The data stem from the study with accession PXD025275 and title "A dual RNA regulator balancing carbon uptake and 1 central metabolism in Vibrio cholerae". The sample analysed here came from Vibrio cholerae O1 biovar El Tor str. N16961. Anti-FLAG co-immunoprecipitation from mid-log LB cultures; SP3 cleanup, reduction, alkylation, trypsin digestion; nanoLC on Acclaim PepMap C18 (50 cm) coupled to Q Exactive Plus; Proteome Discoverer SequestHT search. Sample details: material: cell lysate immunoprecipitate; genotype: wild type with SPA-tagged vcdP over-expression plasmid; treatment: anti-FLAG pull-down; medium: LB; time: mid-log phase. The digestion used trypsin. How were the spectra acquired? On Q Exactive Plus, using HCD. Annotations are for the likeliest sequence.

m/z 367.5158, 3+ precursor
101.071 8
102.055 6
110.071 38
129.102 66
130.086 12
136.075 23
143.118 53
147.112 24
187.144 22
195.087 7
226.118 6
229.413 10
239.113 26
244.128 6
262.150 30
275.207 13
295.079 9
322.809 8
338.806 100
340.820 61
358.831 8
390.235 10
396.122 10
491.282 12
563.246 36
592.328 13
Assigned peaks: y1 +K = 147.11, y2 +K = 275.21, y3 +D = 390.24, y4 +T = 491.28, y5 +T = 592.33, b2 +M[Oxidation]M[Oxidation] = 295.08, b3 +T = 396.12, y1-18 = 129.10, y1-17 = 130.09
Proposed peptide: M[Oxidation]M[Oxidation]TLTTDKK, near certain, 99%
Modified residues: oxidation on M1 and oxidation on M2
Formula: C44H81N11O17S2
Bond coverage: 7 of 8
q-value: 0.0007
Source protein: 3-hydroxyacyl-[acyl-carrier-protein] dehydratase FabZ (fabZ, Q9KPW3)
Location: 1-9
Organism: Vibrio cholerae
Order not shown by the fragments: none